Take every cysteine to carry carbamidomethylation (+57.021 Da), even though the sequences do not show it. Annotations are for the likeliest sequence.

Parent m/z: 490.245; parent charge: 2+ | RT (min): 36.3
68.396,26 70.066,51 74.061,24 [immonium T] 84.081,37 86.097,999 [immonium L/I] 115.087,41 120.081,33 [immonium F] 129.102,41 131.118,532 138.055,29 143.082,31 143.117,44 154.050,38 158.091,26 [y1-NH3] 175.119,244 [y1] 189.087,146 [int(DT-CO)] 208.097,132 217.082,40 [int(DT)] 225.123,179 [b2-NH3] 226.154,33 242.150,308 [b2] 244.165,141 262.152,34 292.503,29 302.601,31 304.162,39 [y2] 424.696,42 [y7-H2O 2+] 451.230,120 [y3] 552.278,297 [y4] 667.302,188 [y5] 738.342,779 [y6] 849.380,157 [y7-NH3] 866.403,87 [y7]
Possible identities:
- LQADTFER | very high, 99%
PTMs: none
Elemental formula: C42H66N12O15
Calculated monoisotopic mass: 978.4771 Da
Cleavages seen: 7 of 7
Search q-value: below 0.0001
Measured neutral mass: 978.475 Da
Order not shown by the fragments: none

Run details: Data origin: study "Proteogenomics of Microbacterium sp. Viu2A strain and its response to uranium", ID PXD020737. In terms of species, the sample is from Microbacterium sp. Conditions of this sample: strain: Viu2A. The proteins underwent trypsin digestion. Data acquired on Q Exactive HF.